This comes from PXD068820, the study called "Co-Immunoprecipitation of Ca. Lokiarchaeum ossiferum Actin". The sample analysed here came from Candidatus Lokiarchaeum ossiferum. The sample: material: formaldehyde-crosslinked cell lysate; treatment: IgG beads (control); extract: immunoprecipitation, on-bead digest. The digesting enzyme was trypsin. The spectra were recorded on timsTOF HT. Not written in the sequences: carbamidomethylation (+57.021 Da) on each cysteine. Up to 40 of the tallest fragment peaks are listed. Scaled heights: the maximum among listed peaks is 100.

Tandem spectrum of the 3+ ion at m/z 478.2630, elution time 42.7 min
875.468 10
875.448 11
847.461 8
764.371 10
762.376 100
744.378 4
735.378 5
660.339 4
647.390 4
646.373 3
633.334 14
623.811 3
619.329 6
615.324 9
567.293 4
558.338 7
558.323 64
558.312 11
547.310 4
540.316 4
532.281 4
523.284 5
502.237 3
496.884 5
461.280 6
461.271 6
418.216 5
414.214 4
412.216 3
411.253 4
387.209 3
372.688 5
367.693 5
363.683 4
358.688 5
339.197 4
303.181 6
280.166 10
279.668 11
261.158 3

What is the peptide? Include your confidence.
IRFDTELPSINK
Chance of being right: 99%

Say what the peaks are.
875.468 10 [b7]
875.448 11 [unknown]
847.461 8 [a7]
764.371 10 [unknown]
762.376 100 [b6]
744.378 4 [b6-H2O]
735.378 5 [unknown]
660.339 4 [y11++]
647.390 4 [unknown]
646.373 3 [unknown]
633.334 14 [b5]
623.811 3 [unknown]
619.329 6 [unknown]
615.324 9 [b5-H2O]
567.293 4 [unknown]
558.338 7 [unknown]
558.323 64 [y5]
558.312 11 [unknown]
547.310 4 [unknown]
540.316 4 [y5-H2O]
532.281 4 [b4]
523.284 5 [unknown]
502.237 3 [unknown]
496.884 5 [unknown]
461.280 6 [unknown]
461.271 6 [y4]
418.216 5 [unknown]
414.214 4 [unknown]
412.216 3 [int. PSIN]
411.253 4 [unknown]
387.209 3 [unknown]
372.688 5 [b6-H2O++]
367.693 5 [unknown]
363.683 4 [unknown]
358.688 5 [unknown]
339.197 4 [unknown]
303.181 6 [unknown]
280.166 10 [unknown]
279.668 11 [y5++]
261.158 3 [y2]

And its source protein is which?
ATP-dependent endonuclease (NEF87_000455, A0ABY6HKX1), residues 303 to 314.